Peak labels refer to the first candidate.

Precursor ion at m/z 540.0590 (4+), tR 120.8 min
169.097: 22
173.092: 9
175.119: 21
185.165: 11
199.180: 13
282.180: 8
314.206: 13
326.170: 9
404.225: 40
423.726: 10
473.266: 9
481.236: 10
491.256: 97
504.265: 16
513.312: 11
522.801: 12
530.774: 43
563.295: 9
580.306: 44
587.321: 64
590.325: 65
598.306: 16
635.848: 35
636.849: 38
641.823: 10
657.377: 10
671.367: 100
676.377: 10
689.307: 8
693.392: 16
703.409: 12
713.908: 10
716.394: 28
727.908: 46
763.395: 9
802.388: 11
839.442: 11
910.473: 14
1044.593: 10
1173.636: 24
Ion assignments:
* 175.119 = y1
* 404.225 = y4
* 491.256 = y5
* 590.325 = y6
* 703.409 = y7
* 473.266 = b8^2
* 1044.593 = b9
* 522.801 = b9^2
* 1173.636 = b10
* 587.321 = b10^2
* 635.848 = b11^2
* 671.367 = b12^2
* 727.908 = b13^2
* 199.180 = a2
* 169.097 = internal-PA
* 173.092 = internal-AT
* 282.180 = internal-PAL
* 326.170 = internal-VEP
Proposed peptide: IIARPHQEVEPALIVSGATR [0.98]
Mods: none | Chemical formula: C95H161N29O28 | Calculated mass: 2156.2066 Da | Error: +0.1 ppm | Share of listed intensity explained: 62% | Cleavages seen: 10 of 19 | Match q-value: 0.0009 | Observed mass: 2156.207 Da | Specificity: one end was not made by the enzyme

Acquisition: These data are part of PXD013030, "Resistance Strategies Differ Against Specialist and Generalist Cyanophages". Sample conditions: organism: Synechococcus; treatment: cyanophage infection. enzyme=trypsin. Run on Q Exactive, fragmented with HCD.